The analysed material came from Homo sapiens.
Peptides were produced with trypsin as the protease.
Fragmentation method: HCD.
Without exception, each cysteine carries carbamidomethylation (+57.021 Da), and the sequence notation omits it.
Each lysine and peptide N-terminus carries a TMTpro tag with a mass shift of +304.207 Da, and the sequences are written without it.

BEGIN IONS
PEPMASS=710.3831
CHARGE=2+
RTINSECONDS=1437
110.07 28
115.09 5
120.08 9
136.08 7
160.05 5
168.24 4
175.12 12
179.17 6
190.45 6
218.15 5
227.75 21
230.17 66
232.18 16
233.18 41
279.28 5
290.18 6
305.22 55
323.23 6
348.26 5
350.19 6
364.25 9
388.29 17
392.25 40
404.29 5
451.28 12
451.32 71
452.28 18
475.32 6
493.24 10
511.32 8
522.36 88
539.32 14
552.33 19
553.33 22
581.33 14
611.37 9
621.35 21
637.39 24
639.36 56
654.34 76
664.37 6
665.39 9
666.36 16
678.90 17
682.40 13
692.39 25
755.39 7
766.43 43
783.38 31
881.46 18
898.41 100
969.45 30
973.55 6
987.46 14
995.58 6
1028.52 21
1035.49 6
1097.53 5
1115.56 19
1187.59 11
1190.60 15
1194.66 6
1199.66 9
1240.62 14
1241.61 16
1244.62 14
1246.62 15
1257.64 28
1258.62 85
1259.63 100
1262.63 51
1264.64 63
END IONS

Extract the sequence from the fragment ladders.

Precursor: m/z 710.3831; charge: 2+; neutral mass: 1418.752 Da.

y ladder, starting at 19.018 for water plus a proton, read from the C-terminus:
y1 451.32: +432.30 = K(+304.21)
y2 522.36: +71.04 = A
y3 637.39: +115.03 = D
y4 766.43: +129.04 = E
y5 881.46: +115.03 = D
y6 1028.52: +147.06 = F
The whole peptide (MH+) lies 391.24 above the last y ion, matching S with the terminal +304.21

b ladder from the N-terminus, baseline proton = 1.007:
b1 392.25: +391.24 = S with the terminal +304.21
b2 539.32: +147.07 = F
b3 654.34: +115.02 = D
b4 783.38: +129.04 = E
b5 898.41: +115.03 = D
b6 969.45: +71.04 = A
The whole peptide (MH+ - H2O) lies 432.30 above the last b ion, matching K(+304.21)

Spectrum assigned to SFDEDAK (calc. 1418.754 Da).

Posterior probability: 99%
Annotated peaks:
120.08	F immonium
305.22	whole tag
364.25	a1
392.25	b1
451.32	y1
511.32	a2
522.36	y2
539.32	b2
637.39	y3
654.34	b3
755.39	a4
766.43	y4
783.38	b4
881.46	y5
898.41	b5
969.45	b6
1028.52	y6